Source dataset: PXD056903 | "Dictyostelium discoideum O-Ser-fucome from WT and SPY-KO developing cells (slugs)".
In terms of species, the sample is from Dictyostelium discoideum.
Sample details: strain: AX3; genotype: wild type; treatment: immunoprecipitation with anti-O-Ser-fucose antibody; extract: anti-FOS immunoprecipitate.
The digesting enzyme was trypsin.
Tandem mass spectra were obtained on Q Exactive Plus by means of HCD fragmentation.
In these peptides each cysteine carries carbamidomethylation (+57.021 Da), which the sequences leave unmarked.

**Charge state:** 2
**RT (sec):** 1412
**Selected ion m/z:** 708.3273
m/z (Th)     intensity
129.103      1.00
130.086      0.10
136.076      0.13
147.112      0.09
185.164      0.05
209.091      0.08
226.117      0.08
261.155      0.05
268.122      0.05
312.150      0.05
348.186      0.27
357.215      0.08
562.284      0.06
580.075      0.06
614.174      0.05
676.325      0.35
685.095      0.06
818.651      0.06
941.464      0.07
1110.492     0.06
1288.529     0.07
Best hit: KLDNM[Oxidation]FTSDSNK
Confidence: 0.90
Other candidates: none in contention
Molecular formula: C58H94N16O23S
Calculated mass: 1414.6398 Da
Explained intensity: 67%
Bonds covered: 4 of 11
Source protein: Nuclear pore complex protein DDB_G0274915 (DDB_G0274915, Q555D2)
Residues: 612-623
Residues the ladder does not order: K1-D3, N4-D9
Peaks accounted for:
  129.103 y1-18
  676.325 precursor-64(2+)
  348.186 y3
  130.086 y1-17
  147.112 y1
  357.215 b3
  261.155 y2